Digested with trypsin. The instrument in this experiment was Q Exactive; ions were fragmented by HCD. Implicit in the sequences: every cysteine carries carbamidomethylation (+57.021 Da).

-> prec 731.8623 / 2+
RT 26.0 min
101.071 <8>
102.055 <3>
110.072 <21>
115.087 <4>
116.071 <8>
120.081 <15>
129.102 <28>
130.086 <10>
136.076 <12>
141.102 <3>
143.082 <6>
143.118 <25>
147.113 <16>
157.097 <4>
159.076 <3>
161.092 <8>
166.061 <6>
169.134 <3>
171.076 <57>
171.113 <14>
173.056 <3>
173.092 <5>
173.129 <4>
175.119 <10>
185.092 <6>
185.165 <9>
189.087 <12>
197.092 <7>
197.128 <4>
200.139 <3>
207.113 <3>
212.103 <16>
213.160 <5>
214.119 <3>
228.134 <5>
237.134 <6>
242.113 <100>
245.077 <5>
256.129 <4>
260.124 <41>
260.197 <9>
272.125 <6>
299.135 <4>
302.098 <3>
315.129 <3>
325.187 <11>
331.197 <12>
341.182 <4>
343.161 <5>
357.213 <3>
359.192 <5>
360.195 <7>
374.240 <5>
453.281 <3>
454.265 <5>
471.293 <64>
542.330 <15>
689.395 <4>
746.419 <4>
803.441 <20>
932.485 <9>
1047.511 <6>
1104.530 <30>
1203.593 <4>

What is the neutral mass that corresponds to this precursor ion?
The neutral mass is 1461.710 Da, from (m/z − 1.00728) × 2.

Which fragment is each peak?
y1+ = 147.113 | y2+ = 260.197 | y3+ = 374.240 | y4+ = 471.293 | y5+ = 542.330 | y6+ = 689.395 | y7+ = 746.419 | y8+ = 803.441 | y9+ = 932.485 | y10+ = 1047.511 | y11+ = 1104.530 | y12+ = 1203.593 | b2+ = 189.087 | b3+ = 260.124 | b4+ = 359.192 | y1-H2O+ = 129.102 | y1-NH3+ = 130.086 | y3-NH3+ = 357.213 | y4-H2O+ = 453.281 | y4-NH3+ = 454.265 | b2-H2O+ = 171.076 | b3-H2O+ = 242.113 | b4-H2O+ = 341.182 | a2+ = 161.092 | a4+ = 331.197 | int(AV-CO) = 143.118 | int(VG) = 157.097 | int(AV) = 171.113 | int(GD) = 173.056 | int(TA) = 173.092 | int(NL-CO) = 200.139 | int(PN) = 212.103 | int(NL) = 228.134 | int(DE) = 245.077 | int(VGD) = 272.125 | int(GDE) = 302.098 | int(PNL) = 325.187 | int(AVGD) = 343.161 | immonium E = 102.055 | immonium F = 120.081

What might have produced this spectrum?
STAVGDEGGFAPNLK 99%